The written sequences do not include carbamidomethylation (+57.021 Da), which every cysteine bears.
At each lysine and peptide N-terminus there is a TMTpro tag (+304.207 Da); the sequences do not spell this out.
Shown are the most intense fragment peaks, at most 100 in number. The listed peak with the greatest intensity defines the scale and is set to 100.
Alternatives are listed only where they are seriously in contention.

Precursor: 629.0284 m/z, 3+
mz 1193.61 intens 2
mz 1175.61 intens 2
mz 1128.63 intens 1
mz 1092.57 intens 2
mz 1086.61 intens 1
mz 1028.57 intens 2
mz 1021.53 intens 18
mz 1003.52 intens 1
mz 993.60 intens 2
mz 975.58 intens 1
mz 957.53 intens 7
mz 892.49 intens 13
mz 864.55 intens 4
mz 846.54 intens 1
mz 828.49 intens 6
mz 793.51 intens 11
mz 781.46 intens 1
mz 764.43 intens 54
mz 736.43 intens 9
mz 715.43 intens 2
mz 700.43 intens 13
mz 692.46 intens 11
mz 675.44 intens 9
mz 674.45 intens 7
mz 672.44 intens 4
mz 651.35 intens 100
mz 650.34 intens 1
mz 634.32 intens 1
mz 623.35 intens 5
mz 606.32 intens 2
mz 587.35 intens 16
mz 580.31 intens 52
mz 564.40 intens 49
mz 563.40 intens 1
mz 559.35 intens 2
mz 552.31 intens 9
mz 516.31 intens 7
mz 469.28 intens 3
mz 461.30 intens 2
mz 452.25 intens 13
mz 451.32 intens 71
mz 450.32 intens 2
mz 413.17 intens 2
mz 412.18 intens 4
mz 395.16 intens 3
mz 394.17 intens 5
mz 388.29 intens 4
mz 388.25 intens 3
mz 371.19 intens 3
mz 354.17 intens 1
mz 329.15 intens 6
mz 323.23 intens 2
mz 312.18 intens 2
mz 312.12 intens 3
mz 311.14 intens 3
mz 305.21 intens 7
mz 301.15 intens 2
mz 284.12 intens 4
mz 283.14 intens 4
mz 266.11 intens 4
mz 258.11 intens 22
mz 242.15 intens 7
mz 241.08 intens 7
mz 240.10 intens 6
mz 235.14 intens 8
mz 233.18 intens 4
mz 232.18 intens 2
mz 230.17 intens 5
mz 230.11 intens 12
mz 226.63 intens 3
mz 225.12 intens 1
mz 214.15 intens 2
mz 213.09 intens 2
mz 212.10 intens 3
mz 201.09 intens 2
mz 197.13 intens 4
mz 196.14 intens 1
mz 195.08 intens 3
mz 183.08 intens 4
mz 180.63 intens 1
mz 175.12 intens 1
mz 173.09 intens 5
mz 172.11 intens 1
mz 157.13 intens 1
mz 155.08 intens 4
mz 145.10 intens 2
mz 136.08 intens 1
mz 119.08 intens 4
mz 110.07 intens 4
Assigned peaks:
- 451.32: y1+
- 564.40: y2+
- 692.46: y3+
- 793.51: y4+
- 864.55: y5+
- 993.60: y6+
- 452.25: b1+
- 580.31: b2+
- 651.35: b3+
- 764.43: b4+
- 892.49: b5+
- 1021.53: b6+
- 1092.57: b7+
- 1193.61: b8+
- 674.45: y3-H2O+
- 675.44: y3-NH3+
- 388.25: y4-H2O++
- 846.54: y5-H2O+
- 975.58: y6-H2O+
- 516.31: b2-CH4SO+
- 587.35: b3-CH4SO+
- 634.32: b3-NH3+
- 700.43: b4-CH4SO+
- 828.49: b5-CH4SO+
- 957.53: b6-CH4SO+
- 1003.52: b6-H2O+
- 1028.57: b7-CH4SO+
- 1175.61: b8-H2O+
- 552.31: a2+
- 736.43: a4+
- 623.35: p-NH3+++
- 145.10: internal AT-CO
- 155.08: internal AT-H2O
- 173.09: internal AT
- 183.08: internal EA-H2O
- 201.09: internal EA
- 212.10: internal TQ-H2O
- 214.15: internal IQ-CO
- 230.11: internal TQ
- 240.10: internal QE-H2O
- 242.15: internal IQ
- 258.11: internal QE
- 283.14: internal ATQ-H2O
- 301.15: internal ATQ
- 311.14: internal QEA-H2O
- 329.15: internal QEA
- 371.19: internal IQE
- 305.21: cleaved tag
Candidates: {"M(ox)QAIQEATQLK": 0.99}
Modifications: oxidation on M1
Chemical formula: C69[13C]14H143N17[15N]4O25S
Calculated mass: 1884.0636 Da
Mass error: -0.1 ppm
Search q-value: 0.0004
Taxon: Python bivittatus
Residues whose order the peaks leave open: none

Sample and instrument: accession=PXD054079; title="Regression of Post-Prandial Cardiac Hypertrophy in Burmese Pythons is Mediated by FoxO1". The sample is from Python bivittatus. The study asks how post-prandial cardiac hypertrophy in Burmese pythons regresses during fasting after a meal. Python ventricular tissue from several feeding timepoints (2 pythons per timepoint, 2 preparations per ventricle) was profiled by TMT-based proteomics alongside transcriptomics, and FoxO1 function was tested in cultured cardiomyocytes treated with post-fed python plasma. Sample conditions: material: heart ventricle tissue; mixed: pooled feeding timepoints (TMT multiplex). enzyme=trypsin. The instrument used was Q Exactive HF-X. Charge deconvolution was applied to those fragments whose charge was readable.